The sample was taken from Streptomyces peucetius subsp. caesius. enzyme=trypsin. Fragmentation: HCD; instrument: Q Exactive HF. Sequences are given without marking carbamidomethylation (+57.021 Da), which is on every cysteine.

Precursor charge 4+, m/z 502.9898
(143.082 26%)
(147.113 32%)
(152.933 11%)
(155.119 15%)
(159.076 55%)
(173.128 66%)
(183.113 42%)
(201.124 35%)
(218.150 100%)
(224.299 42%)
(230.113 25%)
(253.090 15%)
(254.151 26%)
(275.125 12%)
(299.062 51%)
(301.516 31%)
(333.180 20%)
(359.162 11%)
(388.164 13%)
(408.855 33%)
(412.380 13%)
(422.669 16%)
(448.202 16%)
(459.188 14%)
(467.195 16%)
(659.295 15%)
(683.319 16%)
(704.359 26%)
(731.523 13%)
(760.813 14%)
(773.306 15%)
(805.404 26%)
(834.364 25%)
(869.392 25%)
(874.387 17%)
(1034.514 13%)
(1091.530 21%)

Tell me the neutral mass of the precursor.
First m/z − 1.00728, then × 4: 2007.930 Da.

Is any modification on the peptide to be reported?
No modification to report.

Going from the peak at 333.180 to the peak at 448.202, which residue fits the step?
The gap comes to 115.022. The residue that fits is aspartate (D), residue mass 115.027.

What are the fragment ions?
y_1 +K 147.11
y_2 +A 218.15
y_3 +D 333.18
y_4 +D 448.20
y_7 +GAK 704.36
y_8 +T 805.40
y_11 +ASA 1034.51
y_12 +G 1091.53
y_14++ +HH 683.32
y_18++ 869.39
b_2 +LS 201.12
b_2-H2O 183.11
b_3-H2O 254.15
a_2 173.13
internal AA 143.08
internal SA 159.08
internal SAA 230.11
internal HH 275.13

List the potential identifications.
LSAAADDHHGASATGAKDDAK
Probability correct: 99%

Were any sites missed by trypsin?
The peptide has 1, after K17.

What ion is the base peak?
m/z 218.150 = y_2; the last 2 residues (AK), charge 1+.

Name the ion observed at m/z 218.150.
The peak at m/z 218.150 is assigned to y_2, which represents the last 2 residues (AK), charge 1+.